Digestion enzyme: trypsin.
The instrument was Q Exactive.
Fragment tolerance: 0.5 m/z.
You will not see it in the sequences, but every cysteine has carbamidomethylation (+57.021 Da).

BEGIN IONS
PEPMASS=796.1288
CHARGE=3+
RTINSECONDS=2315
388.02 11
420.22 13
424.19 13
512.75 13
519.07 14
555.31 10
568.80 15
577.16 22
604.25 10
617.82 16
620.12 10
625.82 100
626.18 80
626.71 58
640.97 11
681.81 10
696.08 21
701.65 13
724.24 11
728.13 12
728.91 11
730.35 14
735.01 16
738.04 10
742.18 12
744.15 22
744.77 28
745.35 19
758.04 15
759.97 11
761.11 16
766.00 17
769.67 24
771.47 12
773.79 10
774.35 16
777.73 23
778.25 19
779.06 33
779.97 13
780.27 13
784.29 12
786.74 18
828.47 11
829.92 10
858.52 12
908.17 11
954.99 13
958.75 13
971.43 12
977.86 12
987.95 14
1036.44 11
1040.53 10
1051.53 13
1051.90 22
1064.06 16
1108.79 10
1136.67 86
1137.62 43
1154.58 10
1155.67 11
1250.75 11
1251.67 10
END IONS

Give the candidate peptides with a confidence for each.
VGKGETVRVPIPPEVGSEPVVIK
Chance of being right: 0.99

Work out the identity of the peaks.
555.31 → y5
771.47 → y7
828.47 → y8
1250.75 → y12
625.82 → y12²⁺
858.52 → y16²⁺
958.75 → y18²⁺
1051.90 → y20²⁺
1136.67 → b11
730.35 → b14²⁺
1064.06 → b21²⁺
1137.62 → b11 M+1
1251.67 → y12 M+1

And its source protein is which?
PRIT domain-containing protein (A0AAU7BBB6), residues 149 to 171.